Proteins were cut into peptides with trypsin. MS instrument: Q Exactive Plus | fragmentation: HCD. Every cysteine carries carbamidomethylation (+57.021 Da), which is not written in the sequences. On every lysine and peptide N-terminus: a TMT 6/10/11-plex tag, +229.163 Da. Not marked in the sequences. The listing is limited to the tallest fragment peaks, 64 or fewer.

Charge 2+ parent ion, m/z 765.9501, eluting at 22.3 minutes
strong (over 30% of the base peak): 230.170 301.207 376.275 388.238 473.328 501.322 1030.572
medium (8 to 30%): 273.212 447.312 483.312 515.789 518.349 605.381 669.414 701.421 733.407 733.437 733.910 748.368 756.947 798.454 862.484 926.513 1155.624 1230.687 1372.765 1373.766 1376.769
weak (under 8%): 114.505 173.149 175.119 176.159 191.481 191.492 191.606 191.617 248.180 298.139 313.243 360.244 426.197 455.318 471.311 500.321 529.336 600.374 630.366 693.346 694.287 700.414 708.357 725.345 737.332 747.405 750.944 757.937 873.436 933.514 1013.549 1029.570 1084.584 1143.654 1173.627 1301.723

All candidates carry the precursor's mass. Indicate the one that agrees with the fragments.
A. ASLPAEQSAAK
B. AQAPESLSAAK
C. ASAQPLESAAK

A, sequence ASLPAEQSAAK.

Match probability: 99%
Assignments: 230.170: intact tag; 273.212: a1; 298.139: int PAE; 301.207: b1; 360.244: a2; 376.275: y1; 388.238: b2; 426.197: int PAEQ; 447.312: y2; 473.328: a3; 483.312: b3-H2O; 501.322: b3; 515.789: y8²⁺; 518.349: y3; 605.381: y4; 669.414: b5; 733.437: y5; 756.947: prec-H2O²⁺; 798.454: b6; 862.484: y6; 926.513: b7; 933.514: y7; 1013.549: b8; 1030.572: y8; 1084.584: b9; 1143.654: y9; 1155.624: b10; 1230.687: y10